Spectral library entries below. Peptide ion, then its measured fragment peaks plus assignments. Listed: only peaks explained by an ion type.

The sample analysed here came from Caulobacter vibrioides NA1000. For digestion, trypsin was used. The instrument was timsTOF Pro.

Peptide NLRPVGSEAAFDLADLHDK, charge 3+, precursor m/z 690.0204
341.179:11.09 PVGS internal
384.237:19.96 b3
399.196:17.75 y3
405.178:22.02 AAFD internal
489.751:11.57 b10-NH3^2+
512.280:16.79 y4
537.263:19.64 y9^2+
609.297:14.90 y5-H2O
627.308:19.96 y5
629.316:29.80 b12^2+
698.349:82.86 y6
706.402:35.96 b7-H2O
724.402:39.29 b7
811.441:35.66 y7
825.453:18.70 a8
853.448:83.85 b8
924.493:35.96 b9
926.457:100.00 y8
967.531:39.29 a10
995.532:66.08 b10
1126.554:13.31 y10-H2O
Reliability: 99%

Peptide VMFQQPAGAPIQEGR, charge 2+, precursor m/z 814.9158
404.195:14.84 FQQ internal
489.241:85.49 y4
506.243:17.98 b4
535.234:8.62 MFQQ internal
602.326:91.78 y5
606.310:10.79 a5
634.299:52.72 b5
699.378:33.36 y6
770.414:13.36 y7
827.442:16.99 y8
930.448:11.96 b9
995.528:100.00 y10
1027.510:22.18 b10
1123.591:17.84 y11
1628.819:34.44 precursor
Reliability: 99%

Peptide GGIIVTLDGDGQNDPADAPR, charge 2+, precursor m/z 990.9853
272.169:33.81 y2
313.224:11.77 a4
341.217:47.75 b4
343.207:49.63 y3
412.291:26.32 a5
440.285:55.76 b5
458.234:23.71 y4
513.337:13.06 a6
523.325:22.14 b6-H2O
541.333:50.29 b6
626.323:100.00 y6
626.424:10.87 a7
636.407:49.63 b7-H2O
654.421:24.78 b7
741.355:27.76 y7
751.434:8.70 b8-H2O
769.442:29.08 b8
855.397:30.91 y8
877.416:8.99 y17^2+
941.490:18.53 b10
982.478:29.39 precursor-NH3^2+
983.458:19.84 y9
1040.473:14.69 y10
1126.574:11.04 b12
1155.510:29.20 y11
1212.518:50.78 y12
1327.548:41.43 y13
1440.631:25.54 y14
1523.673:10.27 y15-H2O
1541.676:37.52 y15
1640.740:18.47 y16
Reliability: 99%

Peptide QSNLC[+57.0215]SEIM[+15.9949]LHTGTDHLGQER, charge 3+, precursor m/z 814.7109
313.112:24.19 b3-NH3
330.139:12.72 b3
425.217:7.38 b4-H2O
426.205:6.81 b4-NH3
443.226:21.01 b4
489.240:15.44 y4
557.267:11.64 y10^2+
586.241:5.51 b5-NH3
603.262:6.64 b5
739.386:13.74 y6
1012.484:8.34 y9
1113.524:15.27 y10
1157.523:7.32 y20^2+
1250.594:26.12 y11
1510.702:10.33 y13
1623.816:17.88 y14
1839.871:40.48 y16
1999.890:53.55 y17
2209.002:9.42 y19-H2O
2442.113:100.00 precursor
Reliability: 99%

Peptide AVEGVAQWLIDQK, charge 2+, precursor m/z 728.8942
229.118:8.94 VE internal
257.159:17.15 y2-H2O
258.145:6.75 y2-NH3
268.130:7.03 VEG-H2O internal
286.139:7.12 VEG internal
300.161:8.03 b3
339.164:28.20 b4-H2O
356.191:8.85 GVAQ internal
357.176:43.80 b4
390.201:38.40 y3
428.249:35.86 a5
456.242:35.50 b5
465.759:9.22 y7^2+
503.282:71.00 y4
542.300:11.95 y9-NH3^2+
616.363:52.54 y5
655.347:22.81 b7
720.390:18.43 precursor-NH3^2+
802.445:74.90 y6
841.412:24.27 b8
912.486:21.80 y7-H2O
930.501:53.12 y7
954.500:21.44 b9
1001.541:100.00 y8
1067.594:10.49 b10
1157.624:35.86 y10
1286.669:22.35 y11
1287.676:27.27 y11 iso1
Reliability: 99%